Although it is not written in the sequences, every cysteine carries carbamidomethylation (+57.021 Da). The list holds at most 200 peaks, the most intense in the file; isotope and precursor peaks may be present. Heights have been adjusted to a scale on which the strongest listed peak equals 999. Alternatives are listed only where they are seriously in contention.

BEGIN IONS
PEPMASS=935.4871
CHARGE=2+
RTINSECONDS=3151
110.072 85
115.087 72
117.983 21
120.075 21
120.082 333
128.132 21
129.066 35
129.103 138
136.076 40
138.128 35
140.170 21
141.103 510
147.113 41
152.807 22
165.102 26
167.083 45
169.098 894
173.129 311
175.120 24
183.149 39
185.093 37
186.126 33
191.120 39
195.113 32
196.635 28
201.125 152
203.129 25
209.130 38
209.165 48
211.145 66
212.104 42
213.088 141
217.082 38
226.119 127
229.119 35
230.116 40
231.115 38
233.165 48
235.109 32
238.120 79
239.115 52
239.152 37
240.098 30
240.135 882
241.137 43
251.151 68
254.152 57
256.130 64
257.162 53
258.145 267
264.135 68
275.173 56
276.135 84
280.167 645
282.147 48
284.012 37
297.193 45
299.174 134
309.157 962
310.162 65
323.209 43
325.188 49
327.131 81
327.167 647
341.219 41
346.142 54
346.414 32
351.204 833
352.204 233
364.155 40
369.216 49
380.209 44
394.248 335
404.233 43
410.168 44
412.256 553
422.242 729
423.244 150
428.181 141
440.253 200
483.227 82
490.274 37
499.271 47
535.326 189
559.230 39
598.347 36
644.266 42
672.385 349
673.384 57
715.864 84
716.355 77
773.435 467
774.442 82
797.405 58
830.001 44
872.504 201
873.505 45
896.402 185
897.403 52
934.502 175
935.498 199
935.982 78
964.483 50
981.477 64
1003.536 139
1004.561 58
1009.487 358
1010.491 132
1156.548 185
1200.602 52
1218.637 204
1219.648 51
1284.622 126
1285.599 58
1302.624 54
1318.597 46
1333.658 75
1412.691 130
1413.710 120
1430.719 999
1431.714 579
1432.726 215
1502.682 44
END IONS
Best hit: PAASLPDNTMVTHLFQK
Match confidence: 98%
Modifications: none
Formula: C83H132N22O25S
Bond coverage: 14 of 16
Species: Homo sapiens
Precursor neutral mass: 1868.960 Da
Order taken from the database: P1-A2, N8-T9
Interpreted peaks: imm(H) (110.072) | imm(F) (120.082) | y1-H2O (129.103) | a2 (141.103) | y1 (147.113) | b2 (169.098) | internal-SL-CO (173.129) | internal-LP-CO (183.149) | internal-PD-CO (185.093) | internal-SL (201.125) | internal-LP (211.145) | internal-AAS-H2O (212.104) | internal-PD (213.088) | internal-AAS (230.116) | internal-MV (231.115) | internal-TH (239.115) | b3 (240.135) | b3+i (241.137) | internal-HL (251.151) | y2-H2O (257.162) | y2-NH3 (258.145) | y2 (275.173) | internal-FQ (276.135) | a4 (299.174) | b4-H2O (309.157) | b4-H2O+i (310.162) | internal-PDN (327.131) | b4 (327.167) | internal-ASLP (369.216) | y3-H2O (404.233) | a5 (412.256) | y3 (422.242) | y3+i (423.244) | internal-PDNT (428.181) | b5 (440.253) | internal-THLF (499.271) | y4 (535.326) | y5 (672.385) | y5+i (673.384) | y12²⁺ (715.864) | b14-NH3²⁺ (716.355) | y6 (773.435) | y6+i (774.442) | y7 (872.504) | y7+i (873.505) | y8 (1003.536) | y10 (1218.637) | y10+i (1219.648) | y11 (1333.658) | y12 (1430.719) | y12+i (1431.714) | y12+2i (1432.726)

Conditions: Sample from Homo sapiens. The technique used to fragment the peptides was HCD.